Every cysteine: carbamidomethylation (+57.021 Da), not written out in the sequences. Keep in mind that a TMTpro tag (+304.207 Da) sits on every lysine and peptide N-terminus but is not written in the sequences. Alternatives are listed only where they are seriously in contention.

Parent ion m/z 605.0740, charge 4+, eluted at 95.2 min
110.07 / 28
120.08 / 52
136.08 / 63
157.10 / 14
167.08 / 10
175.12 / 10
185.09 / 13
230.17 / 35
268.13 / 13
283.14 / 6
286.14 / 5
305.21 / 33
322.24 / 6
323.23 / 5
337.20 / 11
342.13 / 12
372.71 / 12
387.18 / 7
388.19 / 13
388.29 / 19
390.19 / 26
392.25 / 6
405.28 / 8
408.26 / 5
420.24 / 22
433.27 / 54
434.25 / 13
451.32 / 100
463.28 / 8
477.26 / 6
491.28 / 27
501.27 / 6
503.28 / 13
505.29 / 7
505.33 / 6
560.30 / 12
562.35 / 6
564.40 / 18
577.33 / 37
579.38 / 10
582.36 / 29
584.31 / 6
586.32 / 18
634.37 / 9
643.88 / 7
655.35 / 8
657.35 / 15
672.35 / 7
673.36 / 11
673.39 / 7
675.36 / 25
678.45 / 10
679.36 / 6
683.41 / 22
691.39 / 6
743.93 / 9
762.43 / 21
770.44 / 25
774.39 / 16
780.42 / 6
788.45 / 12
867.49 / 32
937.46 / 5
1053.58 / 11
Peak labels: Imm-H (110.07); Imm-F (120.08); Imm-Y (136.08); tag ion (305.21); internal PED (342.13); a1 (405.28); y4(2+) (408.26); b1 (433.27); y1 (451.32); y2 (564.40); y3 (678.45); b4 (774.39); b5 (937.46)
Assignment: QPEDYFYLNQHNLK (confidence 0.99)
Modified residues: only the fixed ones
Calculated monoisotopic mass: 2416.2672 Da
Matched intensity: 37%
Bond coverage: 7 of 13
Organism: Homo sapiens
Residues the ladder does not order: P2-D4, F6-Q10

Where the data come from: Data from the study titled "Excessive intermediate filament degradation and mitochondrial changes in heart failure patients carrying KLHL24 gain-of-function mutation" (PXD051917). Species: Homo sapiens. The peptides come from proteins digested with trypsin. Instrument = Orbitrap Exploris 480; fragmentation = HCD.